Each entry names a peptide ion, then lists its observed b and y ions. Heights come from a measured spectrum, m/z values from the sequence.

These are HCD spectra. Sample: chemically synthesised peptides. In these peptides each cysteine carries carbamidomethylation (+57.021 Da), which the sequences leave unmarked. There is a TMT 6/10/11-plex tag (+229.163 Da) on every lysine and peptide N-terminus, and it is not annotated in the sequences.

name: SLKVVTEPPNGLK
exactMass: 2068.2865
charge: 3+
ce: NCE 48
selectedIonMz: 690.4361
peaks:
- [317.2022, 58, "b1"]
- [376.2757, 100, "y1"]
- [379.2421, 6, "y5^2"]
- [394.2757, 72, "b3^2"]
- [427.7685, 6, "y6^2"]
- [430.2863, 31, "b2"]
- [443.8099, 55, "b4^2"]
- [489.3598, 13, "y2"]
- [493.3441, 28, "b5^2"]
- [543.8680, 11, "b6^2"]
- [546.3813, 35, "y3"]
- [608.3893, 6, "b7^2"]
- [656.9156, 2, "b8^2"]
- [660.4242, 29, "y4"]
- [757.4769, 24, "y5"]
- [787.5442, 28, "b3"]
- [854.5297, 15, "y6"]
- [886.6126, 12, "b4"]
- [985.6810, 4, "b5"]

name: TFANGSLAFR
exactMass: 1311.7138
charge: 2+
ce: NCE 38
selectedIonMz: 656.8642
peaks:
- [175.1190, 100, "y1"]
- [322.1874, 10, "y2"]
- [331.2179, 56, "b1"]
- [393.2245, 11, "y3"]
- [478.2863, 34, "b2"]
- [506.3085, 8, "y4"]
- [549.3234, 28, "b3"]
- [593.3406, 5, "y5"]
- [650.3621, 19, "y6"]
- [663.3663, 21, "b4"]
- [720.3878, 24, "b5"]
- [764.4050, 21, "y7"]
- [807.4199, 77, "b6"]
- [835.4421, 30, "y8"]
- [920.5039, 35, "b7"]
- [982.5105, 50, "y9"]
- [991.5410, 35, "b8"]
- [1138.6094, 19, "b9"]

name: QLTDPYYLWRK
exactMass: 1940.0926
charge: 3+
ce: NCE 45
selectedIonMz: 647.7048
peaks:
- [266.6920, 1, "y2^2"]
- [358.2288, 67, "b1"]
- [359.7317, 2, "y3^2"]
- [376.2757, 52, "y1"]
- [471.3128, 26, "b2"]
- [497.8054, 2, "y5^2"]
- [532.3768, 3, "y2"]
- [572.3605, 14, "b3"]
- [579.3371, 3, "y6^2"]
- [627.8635, 30, "y7^2"]
- [687.3875, 100, "b4"]
- [718.4562, 4, "y3"]
- [784.4402, 7, "b5"]
- [792.4428, 2, "y10^2"]
- [831.5402, 4, "y4"]
- [947.5035, 10, "b6"]
- [994.6036, 5, "y5"]
- [1110.5669, 3, "b7"]
- [1157.6669, 4, "y6"]
- [1254.7196, 17, "y7"]

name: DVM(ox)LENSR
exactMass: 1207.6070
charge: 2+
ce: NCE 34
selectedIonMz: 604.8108
peaks:
- [175.1190, 69, "y1"]
- [262.1510, 16, "y2"]
- [345.1971, 100, "b1"]
- [376.1939, 90, "y3"]
- [444.2656, 35, "b2"]
- [505.2365, 11, "y4"]
- [591.3010, 26, "b3"]
- [618.3206, 12, "y5"]
- [704.3850, 12, "b4"]
- [765.3560, 5, "y6"]
- [833.4276, 20, "b5"]
- [864.4244, 11, "y7"]
- [947.4705, 6, "b6"]
- [1034.5026, 6, "b7"]

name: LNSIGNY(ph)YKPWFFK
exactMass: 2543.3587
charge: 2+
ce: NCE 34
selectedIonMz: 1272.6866
peaks:
- [343.2543, 23, "b1"]
- [376.2757, 40, "y1"]
- [457.2972, 22, "b2"]
- [523.3442, 30, "y2"]
- [544.3292, 31, "b3"]
- [657.4133, 44, "b4"]
- [670.4125, 28, "y3"]
- [714.4348, 11, "b5"]
- [796.4179, 11, "b9^2"]
- [828.4777, 12, "b6"]
- [856.4919, 7, "y4"]
- [858.9514, 3, "y8^2"]
- [915.9728, 3, "y9^2"]
- [937.9839, 6, "b11^2"]
- [944.4836, 16, "y10^2"]
- [953.5446, 100, "y5"]
- [1001.0256, 5, "y11^2"]
- [1011.5182, 10, "b12^2"]
- [1044.5416, 6, "y12^2"]
- [1085.0524, 9, "b13^2"]
- [1101.5631, 12, "y13^2"]
- [1234.5707, 6, "b8"]
- [1310.8025, 8, "y6"]
- [1473.8658, 3, "y7"]
- [1591.8286, 11, "b9"]
- [1874.9607, 2, "b11"]
- [1887.9600, 2, "y10"]

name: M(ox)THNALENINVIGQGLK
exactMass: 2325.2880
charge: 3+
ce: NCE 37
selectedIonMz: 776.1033
peaks:
- [308.1597, 4, "b3^2"]
- [365.1812, 46, "b4^2"]
- [376.2757, 50, "y1"]
- [400.6998, 100, "b5^2"]
- [457.2418, 33, "b6^2"]
- [478.2533, 3, "b2"]
- [489.3598, 15, "y2"]
- [521.7631, 51, "b7^2"]
- [546.3813, 51, "y3"]
- [578.7845, 99, "b8^2"]
- [615.3122, 9, "b3"]
- [635.3266, 28, "b9^2"]
- [674.4398, 14, "y4"]
- [692.3480, 27, "b10^2"]
- [729.3551, 6, "b4"]
- [731.4613, 90, "y5"]
- [741.8823, 9, "b11^2"]
- [798.4243, 2, "b12^2"]
- [800.3922, 11, "b5"]
- [844.5453, 46, "y6"]
- [913.4763, 9, "b6"]
- [943.6138, 8, "y7"]
- [976.0171, 1, "b16^2"]
- [1042.5189, 5, "b7"]
- [1057.6567, 12, "y8"]
- [1156.5618, 4, "b8"]

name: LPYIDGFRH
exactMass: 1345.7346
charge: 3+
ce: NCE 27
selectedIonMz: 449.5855
peaks:
- [156.0768, 5, "y1"]
- [258.6375, 14, "y4^2"]
- [312.1779, 2, "y2"]
- [316.1510, 10, "y5^2"]
- [343.2543, 47, "b1"]
- [372.6930, 6, "y6^2"]
- [440.3070, 6, "b2"]
- [459.2463, 4, "y3"]
- [516.2678, 32, "y4"]
- [596.3398, 6, "b8^2"]
- [603.3704, 100, "b3"]
- [631.2947, 71, "y5"]
- [716.4544, 4, "b4"]
- [744.3787, 10, "y6"]
- [831.4814, 4, "b5"]

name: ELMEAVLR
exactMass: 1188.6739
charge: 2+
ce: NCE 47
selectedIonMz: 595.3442
peaks:
- [175.1190, 100, "y1"]
- [288.2030, 11, "y2"]
- [359.2128, 51, "b1"]
- [387.2714, 5, "y3"]
- [458.3085, 21, "y4"]
- [472.2969, 43, "b2"]
- [587.3511, 4, "y5"]
- [603.3373, 30, "b3"]
- [718.3916, 4, "y6"]
- [732.3799, 50, "b4"]
- [803.4171, 24, "b5"]
- [831.4757, 7, "y7"]
- [902.4855, 2, "b6"]

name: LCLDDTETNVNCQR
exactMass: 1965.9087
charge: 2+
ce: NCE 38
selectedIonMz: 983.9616
peaks:
- [175.1190, 62, "y1"]
- [303.1775, 18, "y2"]
- [343.2543, 100, "b1"]
- [463.2082, 20, "y3"]
- [503.2849, 76, "b2"]
- [577.2511, 21, "y4"]
- [616.3690, 20, "b3"]
- [676.3195, 13, "y5"]
- [731.3959, 57, "b4"]
- [790.3624, 14, "y6"]
- [846.4229, 68, "b5"]
- [891.4101, 30, "y7"]
- [947.4705, 17, "b6"]
- [1020.4527, 10, "y8"]
- [1076.5132, 21, "b7"]
- [1121.5004, 60, "y9"]
- [1177.5608, 9, "b8"]
- [1236.5273, 37, "y10"]
- [1291.6038, 17, "b9"]
- [1351.5543, 15, "y11"]
- [1390.6721, 5, "b10"]
- [1464.6383, 8, "y12"]
- [1504.7151, 2, "b11"]
- [1624.6689, 11, "y13"]

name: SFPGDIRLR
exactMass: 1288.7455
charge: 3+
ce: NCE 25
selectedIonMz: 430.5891
peaks:
- [175.1190, 2, "y1"]
- [279.1977, 100, "y4^2"]
- [288.2030, 1, "y2"]
- [317.2022, 1, "b1"]
- [464.2707, 6, "b2"]
- [501.7821, 2, "b7^2"]
- [558.3242, 1, "b8^2"]
- [733.3718, 41, "b5"]

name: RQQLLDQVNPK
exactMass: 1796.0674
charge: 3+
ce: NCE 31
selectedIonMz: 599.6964
peaks:
- [237.1679, 9, "y2^2"]
- [257.6686, 2, "b2^2"]
- [294.1894, 4, "y3^2"]
- [321.6979, 2, "b3^2"]
- [376.2757, 13, "y1"]
- [378.2399, 5, "b4^2"]
- [386.2713, 2, "b1"]
- [434.7820, 6, "b5^2"]
- [473.3285, 58, "y2"]
- [492.2954, 100, "b6^2"]
- [556.3247, 40, "b7^2"]
- [578.3504, 6, "y8^2"]
- [587.3714, 30, "y3"]
- [605.8589, 25, "b8^2"]
- [642.3885, 1, "b3"]
- [662.8804, 32, "b9^2"]
- [686.4398, 8, "y4"]
- [755.4725, 2, "b4"]
- [814.4984, 22, "y5"]
- [868.5566, 2, "b5"]
- [929.5254, 4, "y6"]
- [983.5836, 7, "b6"]
- [1042.6094, 1, "y7"]
- [1111.6421, 7, "b7"]
- [1210.7106, 3, "b8"]
- [1324.7534, 4, "b9"]

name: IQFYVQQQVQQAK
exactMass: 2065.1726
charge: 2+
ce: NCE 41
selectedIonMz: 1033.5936
peaks:
- [343.2543, 84, "b1"]
- [376.2757, 54, "y1"]
- [447.3128, 39, "y2"]
- [471.3128, 100, "b2"]
- [575.3714, 21, "y3"]
- [618.3813, 56, "b3"]
- [703.4300, 19, "y4"]
- [781.4446, 47, "b4"]
- [802.4984, 9, "y5"]
- [880.5130, 22, "b5"]
- [930.5570, 5, "y6"]
- [1008.5716, 13, "b6"]
- [1058.6156, 3, "y7"]
- [1136.6301, 6, "b7"]
- [1186.6742, 2, "y8"]
- [1264.6887, 3, "b8"]
- [1285.7426, 1, "y9"]
- [1363.7572, 1, "b9"]